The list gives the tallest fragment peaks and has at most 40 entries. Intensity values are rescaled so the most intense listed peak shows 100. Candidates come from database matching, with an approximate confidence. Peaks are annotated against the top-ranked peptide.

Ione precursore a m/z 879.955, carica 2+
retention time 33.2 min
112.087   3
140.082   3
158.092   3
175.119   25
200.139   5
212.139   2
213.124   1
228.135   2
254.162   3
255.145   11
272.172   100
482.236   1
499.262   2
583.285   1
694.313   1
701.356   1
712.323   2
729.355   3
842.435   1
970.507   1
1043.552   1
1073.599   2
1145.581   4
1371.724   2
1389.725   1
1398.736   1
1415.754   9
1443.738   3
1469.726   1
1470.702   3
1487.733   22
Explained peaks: y2 = 272.172 | y1 = 175.119 | b13 = 1487.733 | y2-NH3 = 255.145 | a2 = 200.139 | y2-H2O = 254.162 | b13-NH3 = 1470.702 | b6 = 729.355 | immonium R-NH3 = 112.087 | y1-NH3 = 158.092 | b6-NH3 = 712.323 | b2 = 228.135 | b4 = 499.262 | b5-NH3 = 583.285 | y12-H2O = 1398.736 | b13-H2O = 1469.726 | a6 = 701.356 | b4-NH3 = 482.236 | b8 = 970.507 | b7 = 842.435
Candidate peptides:
- NIDRTELQTITSDPR (99%)
Mods: none; Formula: C72H123N23O28; Monoisotopic mass: 1757.8908 Da; Intensity explained: 87%; Bonds covered: 7 of 14; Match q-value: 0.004; Order not shown by the fragments: N1-I2, D3-R4, T5-E6, T9-D13

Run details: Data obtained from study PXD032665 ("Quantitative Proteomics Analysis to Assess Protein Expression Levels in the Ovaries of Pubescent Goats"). Species of origin: Capra hircus. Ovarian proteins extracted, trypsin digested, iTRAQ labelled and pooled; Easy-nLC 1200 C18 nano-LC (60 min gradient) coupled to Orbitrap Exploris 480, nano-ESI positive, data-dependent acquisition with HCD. Recorded for this sample: strain: Anhui white goat; material: ovary; itraq mix: prepubertal and pubertal ovaries. Proteolytic enzyme: trypsin.